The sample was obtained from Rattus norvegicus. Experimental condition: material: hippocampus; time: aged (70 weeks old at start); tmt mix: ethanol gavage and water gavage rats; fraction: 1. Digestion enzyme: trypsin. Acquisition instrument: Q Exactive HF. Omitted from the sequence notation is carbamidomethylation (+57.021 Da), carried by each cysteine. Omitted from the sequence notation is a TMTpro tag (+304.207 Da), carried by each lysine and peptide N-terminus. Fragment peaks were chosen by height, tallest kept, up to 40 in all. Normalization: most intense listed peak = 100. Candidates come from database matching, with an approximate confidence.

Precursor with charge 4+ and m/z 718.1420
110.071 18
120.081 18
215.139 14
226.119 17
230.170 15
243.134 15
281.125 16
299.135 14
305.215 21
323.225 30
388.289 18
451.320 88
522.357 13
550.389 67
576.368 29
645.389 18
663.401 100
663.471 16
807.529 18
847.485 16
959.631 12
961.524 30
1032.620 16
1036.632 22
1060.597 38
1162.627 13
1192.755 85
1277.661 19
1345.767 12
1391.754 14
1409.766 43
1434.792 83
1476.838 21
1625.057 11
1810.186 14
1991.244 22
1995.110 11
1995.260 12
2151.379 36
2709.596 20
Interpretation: ASISPSNVSALEPQTEM(+15.99)GSIVK (high, 90%)
Modifications: oxidation on M17
Elemental formula: C111[13C]14H211N27[15N]4O42S
Share of listed intensity explained: 53%
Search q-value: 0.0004
Species: Rattus norvegicus
Observed mass: 2868.539 Da
Peak identities: 451.32 -> y(1) | 550.39 -> y(2) | 663.47 -> y(3) | 807.53 -> y(5) | 1409.77 -> y(10) | 576.37 -> b(3) | 663.40 -> b(4) | 847.49 -> b(6) | 961.52 -> b(7) | 1060.60 -> b(8) | 1345.77 -> y(10)-CH4SO | 1391.75 -> y(10)-H2O | 645.39 -> b(4)-H2O | 215.14 -> internal LE-CO | 226.12 -> internal PQ | 243.13 -> internal LE | 281.13 -> internal PSN-H2O | 299.14 -> internal PSN | 305.22 -> intact tag